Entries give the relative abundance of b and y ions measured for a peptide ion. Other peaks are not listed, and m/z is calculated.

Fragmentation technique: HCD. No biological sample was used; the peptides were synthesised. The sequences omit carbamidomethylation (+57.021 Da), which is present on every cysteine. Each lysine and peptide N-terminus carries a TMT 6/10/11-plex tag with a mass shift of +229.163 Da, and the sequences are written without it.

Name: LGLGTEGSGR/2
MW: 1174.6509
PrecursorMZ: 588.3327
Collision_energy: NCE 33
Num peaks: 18
175.1190 46 y1+
232.1404 6 y2+
319.1725 3 y3+
343.2543 70 b1+
376.1939 100 y4+
400.2757 30 b2+
505.2365 5 y5+
513.3598 29 b3+
570.3813 11 b4+
606.2842 6 y6+
663.3057 23 y7+
671.4290 16 b5+
776.3897 8 y8+
800.4716 31 b6+
833.4112 47 y9+
857.4930 13 b7+
944.5250 10 b8+
1001.5465 12 b9+

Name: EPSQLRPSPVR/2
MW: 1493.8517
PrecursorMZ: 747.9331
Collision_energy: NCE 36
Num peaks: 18
175.1190 54 y1+
359.2128 63 b1+
371.2401 5 y3+
456.2656 3 b2+
458.2722 1 y4+
470.7743 5 b6++
543.2976 4 b3+
555.3250 23 y5+
568.8304 100 y10++
660.8773 12 b10++
671.3562 10 b4+
711.4260 2 y6+
784.4402 6 b5+
940.5413 12 b6+
952.5687 2 y8+
1039.6007 2 y9+
1136.6534 26 y10+
1320.7473 23 b10+

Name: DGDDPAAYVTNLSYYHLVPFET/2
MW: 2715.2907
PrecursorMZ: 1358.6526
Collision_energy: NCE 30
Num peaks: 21
345.1971 2 b1+
493.2293 8 y4+
517.2455 10 b3+
592.2977 4 y5+
632.2725 32 b4+
800.3624 1 b6+
842.4407 3 y7+
871.3995 3 b7+
1005.5040 2 y8+
1006.4654 32 b16++
1034.4628 3 b8+
1063.0074 48 b17++
1112.5416 100 b18++
1133.5312 5 b9+
1234.5789 3 b10+
1255.5994 2 y10+
1299.1235 6 b21++
1348.6218 1 b11+
1461.7059 2 b12+
1711.8013 1 b14+
1874.8646 2 b15+